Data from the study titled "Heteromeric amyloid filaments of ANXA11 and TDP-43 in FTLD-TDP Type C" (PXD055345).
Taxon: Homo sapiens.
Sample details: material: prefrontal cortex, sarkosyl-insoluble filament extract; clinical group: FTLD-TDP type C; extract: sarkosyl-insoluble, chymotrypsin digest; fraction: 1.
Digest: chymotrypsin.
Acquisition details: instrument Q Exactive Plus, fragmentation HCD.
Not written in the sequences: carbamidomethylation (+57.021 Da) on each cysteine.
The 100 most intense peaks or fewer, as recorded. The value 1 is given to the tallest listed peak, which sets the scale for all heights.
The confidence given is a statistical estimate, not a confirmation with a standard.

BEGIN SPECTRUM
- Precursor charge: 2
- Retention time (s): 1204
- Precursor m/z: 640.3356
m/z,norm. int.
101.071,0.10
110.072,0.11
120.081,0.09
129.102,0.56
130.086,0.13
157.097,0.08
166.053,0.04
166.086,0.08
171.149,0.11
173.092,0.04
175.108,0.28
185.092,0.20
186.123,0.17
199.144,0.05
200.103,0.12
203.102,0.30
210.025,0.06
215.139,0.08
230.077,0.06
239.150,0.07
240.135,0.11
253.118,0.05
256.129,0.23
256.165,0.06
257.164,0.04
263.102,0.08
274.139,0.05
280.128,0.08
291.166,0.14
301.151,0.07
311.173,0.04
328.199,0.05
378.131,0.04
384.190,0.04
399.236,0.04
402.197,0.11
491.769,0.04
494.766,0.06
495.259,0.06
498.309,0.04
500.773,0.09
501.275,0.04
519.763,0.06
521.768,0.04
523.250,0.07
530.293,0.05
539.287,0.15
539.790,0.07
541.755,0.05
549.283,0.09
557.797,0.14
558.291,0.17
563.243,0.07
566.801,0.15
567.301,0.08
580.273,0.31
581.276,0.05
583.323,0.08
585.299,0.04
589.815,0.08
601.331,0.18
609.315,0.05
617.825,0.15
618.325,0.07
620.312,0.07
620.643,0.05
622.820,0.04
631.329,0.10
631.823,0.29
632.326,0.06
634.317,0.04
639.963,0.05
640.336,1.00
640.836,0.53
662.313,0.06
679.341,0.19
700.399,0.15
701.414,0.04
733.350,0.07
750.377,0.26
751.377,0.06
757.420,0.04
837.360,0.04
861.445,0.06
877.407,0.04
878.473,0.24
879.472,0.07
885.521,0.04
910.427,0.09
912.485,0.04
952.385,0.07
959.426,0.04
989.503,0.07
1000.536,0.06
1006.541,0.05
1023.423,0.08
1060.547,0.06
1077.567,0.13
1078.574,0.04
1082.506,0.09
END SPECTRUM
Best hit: TTAQKAVGKDNF
Est. probability: 99%
Precursor error: -0.1 ppm
Share of listed intensity explained: 74%
Cleavages seen: 11 of 11
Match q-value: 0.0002
Protein: Dihydropyrimidinase-related protein 4 (DPYSL4, O14531)
Species: Homo sapiens
Order taken from the database: none
Fragment assignments: 101.07 [imm. Q], 120.08 [imm. F], 129.10 [int(VG-CO)], 157.10 [int(VG)], 166.09 [y1+], 173.09 [int(TA)], 175.11 [a2+], 185.09 [b2-H2O+], 186.12 [int(GK)], 200.10 [int(AQ)], 203.10 [b2+], 230.08 [int(DN)], 256.13 [b3-H2O+], 263.10 [y2-NH3+], 274.14 [b3+], 280.13 [y2+], 301.15 [int(TAQ)], 328.20 [int(AQK)], 378.13 [y3-NH3+], 384.19 [b4-H2O+], 399.24 [int(AQKA)], 402.20 [b4+], 491.77 [b10-H2O++], 494.77 [y9-H2O++], 495.26 [y9-NH3++], 500.77 [b10++], 501.28 [b10++ isotope], 523.25 [y4+], 530.29 [b5+], 539.29 [y10++], 539.79 [y10++ isotope], 549.28 [b11-NH3++], 557.80 [b11++], 563.24 [y5-NH3+], 580.27 [y5+], 581.28 [y5+ isotope], 583.32 [b6-H2O+], 589.82 [y11++], 601.33 [b6+], 631.33 [p-H2O++], 631.82 [p-NH3++], 632.33 [p-NH3++ isotope], 640.34 [p++], 640.84 [p++ isotope], 662.31 [y6-NH3+], 679.34 [y6+], 700.40 [b7+], 733.35 [y7-NH3+], 750.38 [y7+], 751.38 [y7+ isotope], 757.42 [b8+], 861.45 [y8-NH3+], 878.47 [y8+], 879.47 [y8+ isotope], 885.52 [b9+], 989.50 [y9-NH3+], 1000.54 [b10+], 1060.55 [y10-NH3+], 1077.57 [y10+], 1078.57 [y10+ isotope]